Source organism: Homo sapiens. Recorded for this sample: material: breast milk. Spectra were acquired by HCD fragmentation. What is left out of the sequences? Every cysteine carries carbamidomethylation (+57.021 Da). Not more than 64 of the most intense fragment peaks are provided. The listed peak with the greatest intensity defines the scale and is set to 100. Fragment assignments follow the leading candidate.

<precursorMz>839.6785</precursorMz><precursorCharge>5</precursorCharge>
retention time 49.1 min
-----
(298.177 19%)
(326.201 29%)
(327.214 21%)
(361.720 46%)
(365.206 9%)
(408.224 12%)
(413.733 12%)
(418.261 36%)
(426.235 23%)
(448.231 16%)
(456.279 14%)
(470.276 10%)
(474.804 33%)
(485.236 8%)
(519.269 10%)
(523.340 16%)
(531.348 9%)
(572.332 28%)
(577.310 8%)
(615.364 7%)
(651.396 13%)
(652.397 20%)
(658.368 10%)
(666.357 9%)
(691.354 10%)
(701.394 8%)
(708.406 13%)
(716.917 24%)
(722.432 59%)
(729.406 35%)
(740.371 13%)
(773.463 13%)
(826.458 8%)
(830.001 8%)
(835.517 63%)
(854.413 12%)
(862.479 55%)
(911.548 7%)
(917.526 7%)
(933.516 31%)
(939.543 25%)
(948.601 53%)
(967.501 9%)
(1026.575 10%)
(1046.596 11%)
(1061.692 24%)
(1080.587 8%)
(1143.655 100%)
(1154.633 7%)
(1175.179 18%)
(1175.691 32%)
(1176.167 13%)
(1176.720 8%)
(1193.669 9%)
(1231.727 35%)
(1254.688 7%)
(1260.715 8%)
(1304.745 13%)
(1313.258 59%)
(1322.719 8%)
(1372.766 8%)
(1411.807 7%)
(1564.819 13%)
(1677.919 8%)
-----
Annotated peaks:
298.177 int(PVT)
326.201 b6²⁺
327.214 b3
361.720 b7²⁺
418.261 b8²⁺
426.235 int(LNPT)
448.231 int(PVHN)
474.804 b9²⁺
485.236 int(LNQE)
523.340 b5
531.348 b10²⁺
572.332 y11²⁺
577.310 int(PTHQI)
615.364 int(PLAPVH)
651.396 b6
652.397 b12²⁺
658.368 int(PVHNPI)
666.357 y6
708.406 b13-NH3²⁺
716.917 b13²⁺
722.432 b7
740.371 int(PTHQIY)
773.463 b14²⁺
830.001 b15²⁺
835.517 b8
862.479 y8
933.516 y9
948.601 b9
1046.596 y10
1061.692 b10
1143.655 y11
1154.633 y21²⁺
1175.179 b21²⁺
1231.727 b22²⁺
1254.688 y12-NH3
1304.745 b23-NH3²⁺
1313.258 b23²⁺
1372.766 y13
Best match: RAVPVQALLLNQELLLNPTHQIYPVTQPLAPVHNPISV isolated at M+1
P(correct): 0.90
Other contenders: -
Explained intensity: 75%
From protein: Beta-casein (CSN2, P05814)
Location: 189-226
Neutral mass: 4193.356 Da (M+1 peak)
Stretches of unproven order: R1-V3, P4-V5, N11-Q12, L16-N17, P18-Q21, P24-V25, T26-Q27, P31-V32, H33-V38